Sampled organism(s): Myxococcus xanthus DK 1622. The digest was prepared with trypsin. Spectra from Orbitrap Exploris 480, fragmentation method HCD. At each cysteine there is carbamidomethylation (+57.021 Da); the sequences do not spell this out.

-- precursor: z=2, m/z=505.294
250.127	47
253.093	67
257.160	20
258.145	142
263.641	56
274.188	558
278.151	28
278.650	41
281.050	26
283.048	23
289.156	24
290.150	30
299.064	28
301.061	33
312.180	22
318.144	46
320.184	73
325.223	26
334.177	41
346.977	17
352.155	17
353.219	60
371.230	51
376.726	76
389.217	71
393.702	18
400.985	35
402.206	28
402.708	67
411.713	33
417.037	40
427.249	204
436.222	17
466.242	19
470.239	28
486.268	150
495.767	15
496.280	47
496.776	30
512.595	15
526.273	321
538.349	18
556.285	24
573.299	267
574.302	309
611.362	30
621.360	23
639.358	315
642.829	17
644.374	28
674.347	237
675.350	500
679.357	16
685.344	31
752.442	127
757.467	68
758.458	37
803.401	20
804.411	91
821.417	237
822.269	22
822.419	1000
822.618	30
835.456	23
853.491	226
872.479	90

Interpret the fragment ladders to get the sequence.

The precursor, m/z 505.294 with charge state 2+, has neutral mass 1008.573 Da.

y ladder, read from the C-terminal end, beginning with water plus a proton (19.018):
y2 290.150: +271.132 = a gap (could be D + R, in either order)
y3 389.217: +99.067 = V
y4 526.273: +137.056 = H
y5 639.358: +113.085 = L/I
y6 752.442: +113.084 = L/I
y7 853.491: +101.049 = T
Intact peptide (MH+) less the final y ion: 156.09 = a gap (could be R, or G + V, in either order)

b series, N-terminal end first, starting from the mass of a proton (1.007):
b 258.145: +257.138 = a gap (could be E + K, or R + T, in either order)
b 371.230: +113.085 = L/I
b 835.456: +464.226 = an unresolved gap
Gap from the last b ion to MH+ - H2O: 156.11 = R

Given the precursor mass, the b ion at 835.456 and the y ion at 290.150 break bonds that are 115.02 apart: D

These steps get as far as <156.09>TLLHVDR, leaving the gaps open. Each L may be isoleucine.

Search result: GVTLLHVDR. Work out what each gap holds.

GV weighs 156.090, for the gap of 156.09.
Calculated mass 1008.572 Da; observed 1008.573 Da.

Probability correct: 99%
Interpreted peaks: b3 at 258.145, y4²⁺ at 263.641, y2 at 290.150, y5²⁺ at 320.184, b4-H2O at 353.219, b4 at 371.230, y6²⁺ at 376.726, y3 at 389.217, y7²⁺ at 427.249, precursor-H2O²⁺ at 496.280, precursor-NH3²⁺ at 496.776, y4 at 526.273, y5 at 639.358, y6 at 752.442, b8 at 835.456, y7 at 853.491
Another precursor seems to contribute: SVFTSPDVR, charge 2, m/z 504.26; its peaks: y2 at 274.188, b3 at 334.177, y4 at 486.268, y5 at 573.299, y6 at 674.347, y7 at 821.417